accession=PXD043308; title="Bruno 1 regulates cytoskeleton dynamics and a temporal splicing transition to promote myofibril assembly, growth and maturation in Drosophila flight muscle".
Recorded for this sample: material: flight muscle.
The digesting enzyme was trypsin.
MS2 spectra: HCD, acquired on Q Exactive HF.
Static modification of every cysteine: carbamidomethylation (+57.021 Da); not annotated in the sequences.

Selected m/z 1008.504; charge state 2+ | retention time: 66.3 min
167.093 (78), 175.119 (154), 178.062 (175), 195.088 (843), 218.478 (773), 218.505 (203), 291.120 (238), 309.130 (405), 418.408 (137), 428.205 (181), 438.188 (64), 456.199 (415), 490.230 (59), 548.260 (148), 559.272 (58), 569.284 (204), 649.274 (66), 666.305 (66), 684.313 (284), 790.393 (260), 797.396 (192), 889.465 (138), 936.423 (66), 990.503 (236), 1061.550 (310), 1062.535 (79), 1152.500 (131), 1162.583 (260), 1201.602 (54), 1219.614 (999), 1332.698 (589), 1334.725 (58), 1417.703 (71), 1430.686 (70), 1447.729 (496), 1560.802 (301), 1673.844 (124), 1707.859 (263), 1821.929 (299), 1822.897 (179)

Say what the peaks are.
175.119 y1, 548.260 y4, 790.393 y6, 889.465 y7, 990.503 y8, 1061.550 y9, 1162.583 y10, 1219.614 y11, 1332.698 y12, 1447.729 y13, 1560.802 y14, 1707.859 y15, 1821.929 y16, 195.088 b2, 309.130 b3, 456.199 b4, 569.284 b5, 684.313 b6, 797.396 b7, 1201.602 y11-H2O, 1430.686 y13-NH3, 291.120 b3-H2O, 438.188 b4-H2O, 666.305 b6-H2O, 167.093 a2, 428.205 a4, 490.230 int(NFLD)

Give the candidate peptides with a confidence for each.
* GHNFLDLGTATVLENQMR, very strong

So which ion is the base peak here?
m/z 1219.614, ion y11, the last 11 residues (GTATVLENQMR), charge 1+.

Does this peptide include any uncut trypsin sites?
There are none.

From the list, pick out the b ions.
b2, b3, b4, b5, b6 and b7.